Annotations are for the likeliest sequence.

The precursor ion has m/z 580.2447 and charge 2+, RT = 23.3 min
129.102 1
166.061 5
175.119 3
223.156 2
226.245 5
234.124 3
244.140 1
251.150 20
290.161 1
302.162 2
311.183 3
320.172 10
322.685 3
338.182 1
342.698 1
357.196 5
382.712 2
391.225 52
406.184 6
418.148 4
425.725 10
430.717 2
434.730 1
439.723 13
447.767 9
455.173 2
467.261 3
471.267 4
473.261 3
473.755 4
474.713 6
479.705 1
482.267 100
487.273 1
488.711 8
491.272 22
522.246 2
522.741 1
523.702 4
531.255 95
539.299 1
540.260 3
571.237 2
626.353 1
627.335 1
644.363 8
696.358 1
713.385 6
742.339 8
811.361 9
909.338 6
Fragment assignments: [(175.119, "y1 +R"), (742.339, "y5"), (909.338, "y6 +S(ph)"), (455.173, "y6++"), (523.702, "y7++ +H"), (251.150, "b2 +IH"), (418.148, "b3 +S(ph)"), (244.140, "y2-H3PO4"), (644.363, "y5-H3PO4"), (322.685, "y5-H3PO4++"), (811.361, "y6-H3PO4"), (406.184, "y6-H3PO4++"), (474.713, "y7-H3PO4++"), (320.172, "b3-H3PO4"), (223.156, "a2"), (531.255, "p-H3PO4++"), (571.237, "p-H2O++")]
Assignment: IHS(ph)PFRS(ph)R
Certainty: 99%
Lower-ranked matches: nothing close
Calculated monoisotopic mass: 1158.4737 Da
Precursor error: +1.0 ppm
Share of listed intensity explained: 40%
Bond coverage: 4 of 7
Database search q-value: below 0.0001

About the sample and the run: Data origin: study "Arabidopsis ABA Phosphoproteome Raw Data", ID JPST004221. Taxonomy: Arabidopsis thaliana. Sample details: strain: Col-0; genotype: wild type; material: shoot; treatment: abscisic acid (ABA); dose: 50 µM; time: 90 min; extract: phosphopeptide enrichment (HAMMOC). Digestion enzyme: trypsin. The instrument in this experiment was Q Exactive; ions were fragmented by HCD.